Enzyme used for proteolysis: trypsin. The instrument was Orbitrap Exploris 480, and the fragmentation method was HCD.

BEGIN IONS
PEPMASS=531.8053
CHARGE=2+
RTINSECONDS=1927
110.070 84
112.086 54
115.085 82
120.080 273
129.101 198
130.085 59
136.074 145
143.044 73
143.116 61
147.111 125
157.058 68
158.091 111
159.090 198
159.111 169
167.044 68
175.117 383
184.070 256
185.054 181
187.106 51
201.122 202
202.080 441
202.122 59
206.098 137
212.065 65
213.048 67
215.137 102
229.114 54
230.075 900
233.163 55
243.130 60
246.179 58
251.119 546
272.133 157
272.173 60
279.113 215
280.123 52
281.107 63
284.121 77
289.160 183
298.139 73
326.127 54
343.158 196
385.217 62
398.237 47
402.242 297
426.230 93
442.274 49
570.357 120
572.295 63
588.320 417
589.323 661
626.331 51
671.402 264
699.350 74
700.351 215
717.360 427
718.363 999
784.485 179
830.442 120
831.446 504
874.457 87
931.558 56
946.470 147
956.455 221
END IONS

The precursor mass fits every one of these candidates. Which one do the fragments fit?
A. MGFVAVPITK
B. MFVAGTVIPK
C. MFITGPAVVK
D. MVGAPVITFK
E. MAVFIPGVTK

C

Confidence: very high
Marked peaks: 120.080 imm(F); 129.101 y1-H2O; 130.085 y1-NH3; 147.111 y1; 246.179 y2; 251.119 a2; 279.113 b2; 570.357 y6; 671.402 y7; 784.485 y8; 931.558 y9